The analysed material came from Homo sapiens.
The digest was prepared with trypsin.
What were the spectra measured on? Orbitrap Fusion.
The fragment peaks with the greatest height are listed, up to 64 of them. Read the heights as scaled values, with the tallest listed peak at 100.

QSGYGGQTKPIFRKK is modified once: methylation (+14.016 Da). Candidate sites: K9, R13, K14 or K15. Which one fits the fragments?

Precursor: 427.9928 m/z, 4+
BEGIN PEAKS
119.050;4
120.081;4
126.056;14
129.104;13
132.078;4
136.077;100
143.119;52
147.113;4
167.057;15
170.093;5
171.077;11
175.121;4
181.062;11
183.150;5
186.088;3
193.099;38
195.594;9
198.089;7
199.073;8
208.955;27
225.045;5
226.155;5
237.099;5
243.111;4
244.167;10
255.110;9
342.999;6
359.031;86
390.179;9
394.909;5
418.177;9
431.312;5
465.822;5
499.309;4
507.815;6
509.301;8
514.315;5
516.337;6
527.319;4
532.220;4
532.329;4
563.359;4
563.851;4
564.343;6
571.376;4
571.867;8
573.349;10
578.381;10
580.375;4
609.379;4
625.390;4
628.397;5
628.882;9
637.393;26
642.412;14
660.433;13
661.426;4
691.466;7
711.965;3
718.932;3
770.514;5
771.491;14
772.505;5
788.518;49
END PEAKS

On the basis of y4 at 578.381, y5 at 691.466 and y6 at 788.518, the site that fits is K9, not R13. The observation of y4 at 578.381, y5 at 691.466 and y6 at 788.518 is consistent with K9 and inconsistent with K14. There is a fit between y4 at 578.381, y5 at 691.466 and y6 at 788.518 and K9, and none between y4 at 578.381, y5 at 691.466 and y6 at 788.518 and K15. The position is K9, as in QSGYGGQTK(+14.02)PIFRKK.

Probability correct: 0.90
Peak identities: 120.081 [imm(F)], 129.104 [y1-H2O], 136.077 [imm(Y)], 147.113 [y1], 198.089 [b2-H2O], 199.073 [b2-NH3], 243.111 [int GGQ], 255.110 [b3-H2O], 418.177 [b4-H2O], 431.312 [y3], 465.822 [y7 2+], 514.315 [int PIFR], 516.337 [y8 2+], 532.220 [b6-H2O], 571.376 [y9-H2O 2+], 571.867 [y9-NH3 2+], 578.381 [y4], 580.375 [y9 2+], 628.397 [y11-H2O 2+], 628.882 [y11-NH3 2+], 637.393 [y11 2+], 642.412 [int PIFRK], 691.466 [y5], 718.932 [y12 2+], 771.491 [y6-NH3], 788.518 [y6]